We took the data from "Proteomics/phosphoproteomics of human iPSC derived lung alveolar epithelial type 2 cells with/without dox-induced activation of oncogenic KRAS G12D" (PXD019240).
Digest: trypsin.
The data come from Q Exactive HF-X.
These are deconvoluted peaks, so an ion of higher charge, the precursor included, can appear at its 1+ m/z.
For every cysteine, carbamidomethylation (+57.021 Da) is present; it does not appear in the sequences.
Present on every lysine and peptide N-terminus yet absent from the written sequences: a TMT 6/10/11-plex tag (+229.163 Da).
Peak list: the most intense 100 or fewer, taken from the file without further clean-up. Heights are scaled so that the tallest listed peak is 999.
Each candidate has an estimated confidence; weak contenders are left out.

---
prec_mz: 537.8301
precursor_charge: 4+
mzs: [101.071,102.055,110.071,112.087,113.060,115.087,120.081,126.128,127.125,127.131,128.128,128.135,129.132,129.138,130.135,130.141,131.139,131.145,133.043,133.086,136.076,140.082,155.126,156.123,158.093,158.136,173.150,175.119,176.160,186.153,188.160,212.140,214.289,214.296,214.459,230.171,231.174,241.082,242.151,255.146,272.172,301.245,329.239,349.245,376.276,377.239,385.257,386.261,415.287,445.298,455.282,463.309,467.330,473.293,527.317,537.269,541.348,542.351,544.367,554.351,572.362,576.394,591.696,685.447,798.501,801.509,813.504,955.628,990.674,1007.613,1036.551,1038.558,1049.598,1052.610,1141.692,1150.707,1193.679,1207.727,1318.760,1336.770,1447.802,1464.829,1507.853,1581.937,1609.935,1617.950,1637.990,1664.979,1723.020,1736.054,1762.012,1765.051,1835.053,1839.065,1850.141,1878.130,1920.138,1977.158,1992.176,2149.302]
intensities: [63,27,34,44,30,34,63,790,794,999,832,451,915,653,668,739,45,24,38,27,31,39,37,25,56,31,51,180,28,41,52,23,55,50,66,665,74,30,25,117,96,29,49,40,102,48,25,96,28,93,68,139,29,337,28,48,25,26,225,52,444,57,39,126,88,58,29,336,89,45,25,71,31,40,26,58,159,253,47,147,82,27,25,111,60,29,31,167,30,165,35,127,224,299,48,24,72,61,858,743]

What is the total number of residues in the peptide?
13 residues.

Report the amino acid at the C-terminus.
It is arginine (R).

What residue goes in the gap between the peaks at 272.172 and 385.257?
The distance between the peaks is 113.085, which fits the residue mass of leucine or isoleucine (L/I), 113.084.

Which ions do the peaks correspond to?
112.087: Imm-R-NH3, 120.081: Imm-F, 126.128: reporter, 127.125: reporter, 127.131: reporter, 128.128: reporter, 128.135: reporter, 129.132: reporter, 129.138: reporter, 130.135: reporter, 130.141: reporter, 131.139: reporter, 131.145: reporter, 133.043: Imm-C(cam), 158.093: y1-NH3, 175.119: y1, 230.171: tag ion, 231.174: tag ion 13C, 255.146: y2-NH3, 272.172: y2, 349.245: a1, 377.239: b1, 385.257: y3, 527.317: y8-NH3++, 541.348: y5, 955.628: y7, 1007.613: b4, 1141.692: y9, 1193.679: b6, 1664.979: b9

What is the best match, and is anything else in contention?
#1 FCLKADGKGVLPR (confidence 99%)

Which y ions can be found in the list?
y1, y2, y3, y5, y7 and y9.